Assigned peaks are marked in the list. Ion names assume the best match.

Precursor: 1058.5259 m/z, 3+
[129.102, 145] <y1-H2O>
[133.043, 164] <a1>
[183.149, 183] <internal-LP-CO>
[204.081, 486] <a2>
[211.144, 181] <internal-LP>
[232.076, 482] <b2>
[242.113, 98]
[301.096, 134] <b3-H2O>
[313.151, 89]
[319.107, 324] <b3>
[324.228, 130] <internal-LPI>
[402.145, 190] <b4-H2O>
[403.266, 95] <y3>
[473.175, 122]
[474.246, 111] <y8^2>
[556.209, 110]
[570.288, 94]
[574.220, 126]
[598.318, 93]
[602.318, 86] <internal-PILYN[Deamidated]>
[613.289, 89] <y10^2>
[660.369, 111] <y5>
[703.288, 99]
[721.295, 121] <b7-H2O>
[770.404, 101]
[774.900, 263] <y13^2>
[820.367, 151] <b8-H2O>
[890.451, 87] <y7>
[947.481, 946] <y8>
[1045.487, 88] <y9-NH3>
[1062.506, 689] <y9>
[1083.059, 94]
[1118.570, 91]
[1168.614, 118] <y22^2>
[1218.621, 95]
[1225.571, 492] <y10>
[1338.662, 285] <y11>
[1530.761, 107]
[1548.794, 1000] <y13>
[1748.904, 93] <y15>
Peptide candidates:
  C[Carbamidomethyl]ASTATFVTAGSSLASLPILYN[Deamidated]GTEEQKQK 90%
Modifications: carbamidomethylation on C1 and deamidation on N22
Chemical formula: C137H221N35O49S
Theoretical neutral mass: 3172.5598 Da
Error: -1.2 ppm
Intensity explained: 85%
Bonds covered: 12 of 29
Taxon: Clostridioides difficile

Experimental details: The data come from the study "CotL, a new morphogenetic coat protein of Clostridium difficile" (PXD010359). Origin (species): Clostridioides difficile 630. Sample details: strain: 630; material: spores; extract: total spore proteins, urea 8 M. Cleaved with trypsin. Mass spectrometer: Q Exactive HF. Fragmentation method: HCD.